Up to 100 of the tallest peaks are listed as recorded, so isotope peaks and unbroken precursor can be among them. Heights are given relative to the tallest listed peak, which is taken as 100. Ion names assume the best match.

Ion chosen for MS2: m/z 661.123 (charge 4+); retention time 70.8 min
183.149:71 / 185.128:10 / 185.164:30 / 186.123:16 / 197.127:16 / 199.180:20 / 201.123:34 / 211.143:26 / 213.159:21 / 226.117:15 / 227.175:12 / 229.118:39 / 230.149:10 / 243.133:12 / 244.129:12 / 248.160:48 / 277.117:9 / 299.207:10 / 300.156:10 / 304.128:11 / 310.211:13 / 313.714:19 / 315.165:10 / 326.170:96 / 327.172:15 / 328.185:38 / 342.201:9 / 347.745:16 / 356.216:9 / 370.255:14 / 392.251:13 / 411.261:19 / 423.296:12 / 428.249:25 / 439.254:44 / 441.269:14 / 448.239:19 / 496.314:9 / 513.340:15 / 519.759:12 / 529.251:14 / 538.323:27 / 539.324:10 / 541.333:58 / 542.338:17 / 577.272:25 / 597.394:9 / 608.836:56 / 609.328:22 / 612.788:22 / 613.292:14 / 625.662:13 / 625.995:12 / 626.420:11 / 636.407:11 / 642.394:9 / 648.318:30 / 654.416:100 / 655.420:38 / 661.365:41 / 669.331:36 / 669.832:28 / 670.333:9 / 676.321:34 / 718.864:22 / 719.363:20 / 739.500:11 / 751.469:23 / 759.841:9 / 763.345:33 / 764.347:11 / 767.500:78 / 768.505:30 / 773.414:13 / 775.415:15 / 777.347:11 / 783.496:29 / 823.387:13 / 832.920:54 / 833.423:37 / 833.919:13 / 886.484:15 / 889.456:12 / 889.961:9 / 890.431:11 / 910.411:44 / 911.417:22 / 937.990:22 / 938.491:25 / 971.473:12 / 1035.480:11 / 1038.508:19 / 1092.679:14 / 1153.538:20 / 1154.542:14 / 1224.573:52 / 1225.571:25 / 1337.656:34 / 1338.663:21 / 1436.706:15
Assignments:
| m/z | ion |
|---|---|
| 248.160 | y2 +TK |
| 448.239 | y4 +AE |
| 648.318 | y6 +AE |
| 763.345 | y7 +D |
| 910.411 | y8 +F |
| 1038.508 | y9 +K |
| 519.759 | y9++ |
| 1153.538 | y10 +D |
| 1224.573 | y11 +A |
| 612.788 | y11++ |
| 1337.656 | y12 +I |
| 669.331 | y12++ |
| 718.864 | y13++ +V |
| 775.415 | y14++ +I |
| 832.920 | y15++ +D |
| 889.456 | y16++ +I |
| 937.990 | y17++ +P |
| 625.662 | y17+++ |
| 299.207 | b3 +LGK |
| 428.249 | b4 +E |
| 541.333 | b5 +I |
| 654.416 | b6 +L |
| 767.500 | b7 +L |
| 230.149 | y2-H2O |
| 636.407 | b6-H2O |
| 538.323 | b10-NH3++ |
| 513.340 | a5 |
| 626.420 | a6 |
| 183.149 | int LP-CO |
| 185.128 | int IA |
| 185.164 | int IV-CO |
| 186.123 | int GK |
| 199.180 | int IL-CO |
| 201.123 | int ID-CO |
| 211.143 | int LP |
| 213.159 | int IV |
| 227.175 | int IL |
| 229.118 | int ID |
| 243.133 | int EI |
| 244.129 | int DK |
| 300.156 | int IAD |
| 315.165 | int GKE |
| 326.170 | int PID |
| 328.185 | int DIV |
| 342.201 | int IDI |
| 356.216 | int EIL |
| 439.254 | int LPID |
| 441.269 | int IDIV |
| 327.172 | int PID isotope |
| 542.338 | b5 isotope |
| 613.292 | y11++ isotope |
| 625.995 | y17+++ isotope |
| 655.420 | b6 isotope |
| 669.832 | y12++ isotope |
| 670.333 | y12++ 2nd isotope |
| 719.363 | y13++ isotope |
| 764.347 | y7 isotope |
| 768.505 | b7 isotope |
| 833.423 | y15++ isotope |
| 833.919 | y15++ 2nd isotope |
| 889.961 | y16++ isotope |
| 911.417 | y8 isotope |
| 938.491 | y17++ isotope |
| 1154.542 | y10 isotope |
| 1225.571 | y11 isotope |
| 1338.663 | y12 isotope |
Candidates, best first:
#1 LGKEILLPIDIVIADKFDAEAETK [confident]
Modifications: none; Bonds covered: 18 of 23; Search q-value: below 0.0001; Source protein: Phosphoglycerate kinase (PGK1, Q9M7P7); Location: 300-323; Taxon: Phaeodactylum tricornutum

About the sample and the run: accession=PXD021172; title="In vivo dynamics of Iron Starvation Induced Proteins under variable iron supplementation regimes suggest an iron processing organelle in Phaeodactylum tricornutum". Source organism: Phaeodactylum tricornutum. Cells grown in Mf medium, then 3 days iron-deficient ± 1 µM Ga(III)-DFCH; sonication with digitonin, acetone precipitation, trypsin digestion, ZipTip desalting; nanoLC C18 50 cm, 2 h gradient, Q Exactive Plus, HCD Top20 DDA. Recorded for this sample: material: cells. Cleavage enzyme: trypsin. Instrument = Q Exactive Plus.